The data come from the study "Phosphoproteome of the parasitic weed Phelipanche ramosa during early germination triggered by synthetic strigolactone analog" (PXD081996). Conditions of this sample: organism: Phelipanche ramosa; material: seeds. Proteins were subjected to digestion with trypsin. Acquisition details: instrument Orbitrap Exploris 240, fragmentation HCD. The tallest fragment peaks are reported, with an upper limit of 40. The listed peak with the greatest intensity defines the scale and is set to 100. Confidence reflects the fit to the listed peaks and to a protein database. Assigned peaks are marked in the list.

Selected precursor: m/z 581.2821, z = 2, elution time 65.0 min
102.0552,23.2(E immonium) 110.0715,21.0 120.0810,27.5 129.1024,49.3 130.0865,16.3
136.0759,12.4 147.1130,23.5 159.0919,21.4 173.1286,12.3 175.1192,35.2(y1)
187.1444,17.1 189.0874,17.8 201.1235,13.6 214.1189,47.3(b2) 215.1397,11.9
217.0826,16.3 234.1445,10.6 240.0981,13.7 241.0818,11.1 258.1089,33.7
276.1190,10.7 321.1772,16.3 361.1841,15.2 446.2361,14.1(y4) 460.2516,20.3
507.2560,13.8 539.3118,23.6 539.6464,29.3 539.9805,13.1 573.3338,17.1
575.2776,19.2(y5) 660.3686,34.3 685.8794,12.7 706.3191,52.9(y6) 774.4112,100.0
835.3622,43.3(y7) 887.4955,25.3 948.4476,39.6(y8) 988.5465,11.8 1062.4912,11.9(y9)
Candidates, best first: {"VNLEMEAAER": "secure, 99%"}
Monoisotopic mass: 1160.5496 Da
Precursor error: +0.1 ppm
Explained intensity: 30%
Bonds covered: 7 of 9
Neutral mass: 1160.550 Da